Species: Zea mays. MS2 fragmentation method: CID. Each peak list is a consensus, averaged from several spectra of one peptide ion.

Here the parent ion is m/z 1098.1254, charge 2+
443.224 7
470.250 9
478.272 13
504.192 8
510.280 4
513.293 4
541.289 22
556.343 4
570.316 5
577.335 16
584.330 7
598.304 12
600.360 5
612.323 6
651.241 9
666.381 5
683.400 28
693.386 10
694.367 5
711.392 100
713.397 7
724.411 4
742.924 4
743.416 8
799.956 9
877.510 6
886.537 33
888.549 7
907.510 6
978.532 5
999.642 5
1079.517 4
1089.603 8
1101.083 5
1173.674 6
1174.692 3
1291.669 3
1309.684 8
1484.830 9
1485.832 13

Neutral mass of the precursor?
By the relation M = (m/z − 1.00728) × 2, M is 2194.236 Da.

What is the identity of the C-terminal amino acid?
It is arginine (R).

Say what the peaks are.
478.272 → y4
577.335 → y5 +V
886.537 → y8 +PVI
999.642 → y9 +I
1173.674 → y11 +SS
1484.830 → y14 +PVD
742.924 → y14^2+
877.510 → y17^2+ +VGL
541.289 → b5
598.304 → b6 +G
711.392 → b7 +L
907.510 → b9 +PV
1309.684 → b13
693.386 → b7-18
694.367 → b7-17
1291.669 → b13-18
513.293 → a5
570.316 → a6
683.400 → a7
1089.603 → precursor-17^2+
556.343 → int. PVIVF
1174.692 → y11 M+1
1485.832 → y14 M+1

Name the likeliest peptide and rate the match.
LQAEVGLPVDSSIPVIVFVGR
Confidence in the match: firm, 99%

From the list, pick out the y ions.
y4, y5, y8, y9, y11, y14 and y17.